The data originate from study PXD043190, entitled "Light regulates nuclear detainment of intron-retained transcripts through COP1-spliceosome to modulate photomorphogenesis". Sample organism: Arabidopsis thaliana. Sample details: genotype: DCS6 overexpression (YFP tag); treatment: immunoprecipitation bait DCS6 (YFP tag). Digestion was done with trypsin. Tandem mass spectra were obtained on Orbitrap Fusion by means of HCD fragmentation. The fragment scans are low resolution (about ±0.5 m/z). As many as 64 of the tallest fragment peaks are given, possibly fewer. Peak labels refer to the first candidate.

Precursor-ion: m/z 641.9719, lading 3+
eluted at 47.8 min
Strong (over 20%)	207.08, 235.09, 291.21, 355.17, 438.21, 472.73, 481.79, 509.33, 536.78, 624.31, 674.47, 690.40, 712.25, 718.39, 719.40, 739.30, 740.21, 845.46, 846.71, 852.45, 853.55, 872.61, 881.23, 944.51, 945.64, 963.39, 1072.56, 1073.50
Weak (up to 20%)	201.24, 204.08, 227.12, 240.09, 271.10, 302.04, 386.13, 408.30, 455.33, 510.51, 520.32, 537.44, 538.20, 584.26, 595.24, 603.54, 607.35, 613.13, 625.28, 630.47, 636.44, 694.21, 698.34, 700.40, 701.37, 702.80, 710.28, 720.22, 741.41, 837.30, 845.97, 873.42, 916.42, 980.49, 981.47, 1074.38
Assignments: {"204.08": "y2", "291.21": "y3", "438.21": "y4", "509.33": "y5", "624.31": "y6", "739.30": "y7", "852.45": "y8", "980.49": "y9", "702.80": "y13++", "845.46": "y15++", "881.23": "y16++", "235.09": "b2", "520.32": "b4", "718.39": "b6", "408.30": "b7++", "944.51": "b8", "472.73": "b8++", "1072.56": "b9", "536.78": "b9++", "607.35": "y6-NH3", "700.40": "b6-H2O", "701.37": "b6-NH3", "207.08": "a2", "690.40": "a6", "625.28": "y6 iso1", "719.40": "b6 iso1", "740.21": "y7 iso1", "853.55": "y8 iso1", "1073.50": "b9 iso1"}
Peptide call: YAERPTPEQIDDAFSGK
Posterior probability: 0.99
Modifications: none
Chemical formula: C84H126N22O30
Calculated monoisotopic mass: 1922.9010 Da
Precursor error: -3.7 ppm
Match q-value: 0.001
Peptide ends: one end was not made by the enzyme
Order not shown by the fragments: E3-R4, P5-T6, G16-K17